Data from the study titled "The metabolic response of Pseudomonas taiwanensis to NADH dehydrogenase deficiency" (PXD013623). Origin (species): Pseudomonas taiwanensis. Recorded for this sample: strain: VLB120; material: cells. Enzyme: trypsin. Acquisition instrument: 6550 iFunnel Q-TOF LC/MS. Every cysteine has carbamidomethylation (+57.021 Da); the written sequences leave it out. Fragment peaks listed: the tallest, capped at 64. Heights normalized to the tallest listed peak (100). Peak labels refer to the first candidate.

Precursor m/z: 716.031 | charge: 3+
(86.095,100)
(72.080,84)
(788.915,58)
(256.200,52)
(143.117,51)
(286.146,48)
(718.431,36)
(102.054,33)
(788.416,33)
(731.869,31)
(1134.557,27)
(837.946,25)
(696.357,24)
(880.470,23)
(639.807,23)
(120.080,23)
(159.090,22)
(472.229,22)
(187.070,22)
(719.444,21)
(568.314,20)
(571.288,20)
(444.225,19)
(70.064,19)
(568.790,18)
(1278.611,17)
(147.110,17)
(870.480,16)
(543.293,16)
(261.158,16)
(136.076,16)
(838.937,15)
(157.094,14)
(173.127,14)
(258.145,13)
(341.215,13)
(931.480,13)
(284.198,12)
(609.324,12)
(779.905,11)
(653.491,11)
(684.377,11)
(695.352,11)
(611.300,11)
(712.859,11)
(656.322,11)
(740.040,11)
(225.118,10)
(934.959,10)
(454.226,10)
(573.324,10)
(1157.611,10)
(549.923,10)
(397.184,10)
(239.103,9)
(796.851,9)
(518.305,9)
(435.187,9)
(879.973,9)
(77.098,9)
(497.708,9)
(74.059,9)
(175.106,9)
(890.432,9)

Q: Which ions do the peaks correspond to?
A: 70.06 -> imm(P), 72.08 -> imm(V), 74.06 -> y1^2+, 86.10 -> imm(L/I), 102.05 -> imm(E), 120.08 -> imm(F), 147.11 -> y1, 157.09 -> b2, 159.09 -> imm(W), 187.07 -> int GE, 258.15 -> a3, 284.20 -> int VLA, 543.29 -> a5, 571.29 -> b5, 611.30 -> y11^2+, 639.81 -> y12^2+, 684.38 -> b6, 696.36 -> y13^2+, 731.87 -> y14^2+, 779.91 -> y15-17^2+, 788.42 -> y15^2+, 788.92 -> y15^2+ 13C, 837.95 -> y16^2+, 890.43 -> y8, 1134.56 -> y10, 1278.61 -> y12

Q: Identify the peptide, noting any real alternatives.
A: {"VGEWVLAIGSPFGFDHSVTK": "near certain"}

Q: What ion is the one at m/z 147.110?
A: At m/z 147.110 the ion is y1, which denotes the last residue (K), charge 1+.

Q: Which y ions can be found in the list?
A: y1, y8, y10, y11, y12, y13, y14, y15 and y16.